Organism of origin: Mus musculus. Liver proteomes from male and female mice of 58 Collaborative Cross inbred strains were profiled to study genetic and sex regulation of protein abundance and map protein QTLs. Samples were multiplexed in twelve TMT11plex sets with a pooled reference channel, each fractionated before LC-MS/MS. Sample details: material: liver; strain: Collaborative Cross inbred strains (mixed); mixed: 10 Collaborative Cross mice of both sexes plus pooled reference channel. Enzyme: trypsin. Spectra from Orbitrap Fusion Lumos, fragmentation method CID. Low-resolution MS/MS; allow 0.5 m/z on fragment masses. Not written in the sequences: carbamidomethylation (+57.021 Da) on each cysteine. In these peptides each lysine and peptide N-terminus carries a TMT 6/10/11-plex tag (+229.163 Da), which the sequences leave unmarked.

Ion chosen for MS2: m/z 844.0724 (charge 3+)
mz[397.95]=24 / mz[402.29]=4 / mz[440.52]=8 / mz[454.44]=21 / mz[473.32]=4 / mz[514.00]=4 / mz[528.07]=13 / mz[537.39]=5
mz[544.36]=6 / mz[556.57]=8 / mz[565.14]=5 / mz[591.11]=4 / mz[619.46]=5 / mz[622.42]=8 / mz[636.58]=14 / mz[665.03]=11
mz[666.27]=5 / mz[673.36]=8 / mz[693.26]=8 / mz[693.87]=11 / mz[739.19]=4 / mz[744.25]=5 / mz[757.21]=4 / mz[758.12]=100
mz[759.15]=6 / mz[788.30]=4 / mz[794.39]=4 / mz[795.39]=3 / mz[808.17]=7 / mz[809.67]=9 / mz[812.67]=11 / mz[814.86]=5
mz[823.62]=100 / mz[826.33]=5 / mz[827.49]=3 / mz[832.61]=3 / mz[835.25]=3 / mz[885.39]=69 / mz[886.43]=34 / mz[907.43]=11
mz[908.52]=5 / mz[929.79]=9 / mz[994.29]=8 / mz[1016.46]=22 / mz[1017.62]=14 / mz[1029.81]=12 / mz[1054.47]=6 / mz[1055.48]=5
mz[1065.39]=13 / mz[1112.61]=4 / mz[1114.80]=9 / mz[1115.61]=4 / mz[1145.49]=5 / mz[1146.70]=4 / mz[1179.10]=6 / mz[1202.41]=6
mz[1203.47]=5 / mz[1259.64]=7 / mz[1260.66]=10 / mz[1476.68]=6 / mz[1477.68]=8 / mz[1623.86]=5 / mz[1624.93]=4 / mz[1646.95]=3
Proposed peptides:
1) GLHEQIFGCGGEMPDEAAVQR, probability 99%
Chemical formula: C104[13C]4H169N30[15N]O35S2
Monoisotopic mass: 2529.1943 Da
Error: +0.4 ppm
Intensity explained: 78%
Bond coverage: 15 of 20
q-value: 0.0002
Neutral mass: 2529.195 Da
Assignments: 758.12 b12^2; 823.62 b13^2; 885.39 y8; 886.43 y8 13C; 397.95 b5^2; 1016.46 y9; 454.44 b6^2; 636.58 b9^2; 1017.62 y9 13C; 1065.39 b18^2; 528.07 b7^2; 1029.81 b17^2; 907.43 b6; 665.03 b10^2; 812.67 y15^2; 1114.80 b19^2; 929.79 b15^2; 673.36 y6; 693.26 b11^2; 1259.64 y12; 1476.68 y14; 1202.41 y11; 544.36 y5; 1054.47 b7; 1203.47 y11 13C; 908.52 b6 13C; 537.39 b3; 1623.86 y15; 1145.49 y10; 473.32 y4; 402.29 y3; 1624.93 y15 13C; 788.30 y7; 794.39 b5